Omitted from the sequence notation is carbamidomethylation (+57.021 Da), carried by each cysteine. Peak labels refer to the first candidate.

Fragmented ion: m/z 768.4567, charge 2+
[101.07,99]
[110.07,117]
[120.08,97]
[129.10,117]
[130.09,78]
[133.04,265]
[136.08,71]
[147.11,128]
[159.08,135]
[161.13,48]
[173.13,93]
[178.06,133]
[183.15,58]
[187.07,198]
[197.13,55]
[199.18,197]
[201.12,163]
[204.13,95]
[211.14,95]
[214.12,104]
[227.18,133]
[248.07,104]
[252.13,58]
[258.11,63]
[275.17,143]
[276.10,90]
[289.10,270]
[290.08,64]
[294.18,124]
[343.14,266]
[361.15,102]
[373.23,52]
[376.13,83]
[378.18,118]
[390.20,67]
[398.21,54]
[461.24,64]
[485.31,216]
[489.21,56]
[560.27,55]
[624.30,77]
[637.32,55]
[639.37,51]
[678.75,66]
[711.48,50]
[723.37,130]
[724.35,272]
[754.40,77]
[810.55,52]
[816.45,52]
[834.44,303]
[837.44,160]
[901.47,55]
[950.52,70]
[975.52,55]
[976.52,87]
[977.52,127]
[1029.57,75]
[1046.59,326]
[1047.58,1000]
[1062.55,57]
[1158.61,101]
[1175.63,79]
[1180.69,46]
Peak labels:
y4	485.31
a2	199.18
b2	227.18
y1	147.11
y1-H2O	129.10
Q immonium	101.07
y1-NH3	130.09
y7	810.55
y6	711.48
y11	1180.69
Possible peptides:
1. LLEGPSEVIIPQLK, 0.90
Chemical formula: C71H122N16O21 | Precursor mass error: +1.2 ppm | Intensity explained: 14% | Organism: Gallus gallus

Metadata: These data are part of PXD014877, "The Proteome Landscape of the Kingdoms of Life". Conditions of this sample: organism: Gallus gallus; fraction: high-pH fraction 7. Peptides were produced with trypsin as the protease. Fragment spectra were generated by HCD and measured on Q Exactive.